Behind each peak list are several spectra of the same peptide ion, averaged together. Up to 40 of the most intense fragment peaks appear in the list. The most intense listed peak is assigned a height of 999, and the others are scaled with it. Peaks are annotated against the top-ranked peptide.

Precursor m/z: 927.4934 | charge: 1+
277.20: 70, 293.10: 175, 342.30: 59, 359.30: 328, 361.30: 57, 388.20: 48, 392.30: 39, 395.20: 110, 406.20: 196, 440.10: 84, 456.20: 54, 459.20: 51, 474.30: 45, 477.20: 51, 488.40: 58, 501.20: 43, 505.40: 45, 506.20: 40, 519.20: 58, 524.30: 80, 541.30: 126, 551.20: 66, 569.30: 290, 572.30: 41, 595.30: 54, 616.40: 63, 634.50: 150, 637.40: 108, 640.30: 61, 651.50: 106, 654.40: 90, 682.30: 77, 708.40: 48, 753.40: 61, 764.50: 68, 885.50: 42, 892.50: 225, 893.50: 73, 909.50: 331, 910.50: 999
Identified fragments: 359.30: y3; 651.50: y5; 764.50: y6; 569.30: b4; 541.30: a4; 654.40: a5; 909.50: parent-H2O; 910.50: parent-NH3
Top hit: YLYEIAR (99%)
Mods: none
Bond coverage: 3 of 6

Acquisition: The material is from Bos taurus. Fragmentation | CID. Fragment tolerance: 0.5 m/z.